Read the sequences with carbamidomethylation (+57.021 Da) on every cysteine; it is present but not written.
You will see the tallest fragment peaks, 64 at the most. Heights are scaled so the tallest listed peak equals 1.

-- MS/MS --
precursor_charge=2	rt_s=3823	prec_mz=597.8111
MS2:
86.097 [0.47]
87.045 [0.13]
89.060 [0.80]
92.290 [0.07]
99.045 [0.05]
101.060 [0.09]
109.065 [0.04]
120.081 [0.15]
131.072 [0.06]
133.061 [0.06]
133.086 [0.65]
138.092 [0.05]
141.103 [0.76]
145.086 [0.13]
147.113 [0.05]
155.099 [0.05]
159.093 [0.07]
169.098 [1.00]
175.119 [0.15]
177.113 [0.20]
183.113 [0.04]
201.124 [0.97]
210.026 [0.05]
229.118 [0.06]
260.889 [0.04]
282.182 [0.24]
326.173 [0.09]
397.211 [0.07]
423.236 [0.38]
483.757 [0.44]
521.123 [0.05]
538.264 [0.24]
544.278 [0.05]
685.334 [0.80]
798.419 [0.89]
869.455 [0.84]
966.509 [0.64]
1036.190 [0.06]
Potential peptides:
1. DLPALFDFTR (confidence 99%)
Formula: C56H83N13O16
Monoisotopic mass: 1193.6081 Da
Explained intensity: 75%
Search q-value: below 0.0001
Protein match: Protein kinase domain-containing protein (FUG_LOCUS122030, A0A2H3HJG0)
Protein positions: 340-349
Peaks accounted for: 86.10: imm L/I | 120.08: imm F | 141.10: internal PA-CO | 169.10: internal PA | 175.12: y1 | 201.12: a2 | 229.12: b2 | 282.18: internal LPA | 326.17: b3 | 397.21: b4 | 423.24: y3 | 483.76: y8^2+ | 538.26: y4 | 544.28: internal PALFD | 685.33: y5 | 798.42: y6 | 869.46: y7 | 966.51: y8

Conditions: Organism(s): Fusarium graminearum. Sample conditions: extract: stress granule-enriched fraction. The protein sample was treated with trypsin for digestion. The measurements were made on Q Exactive.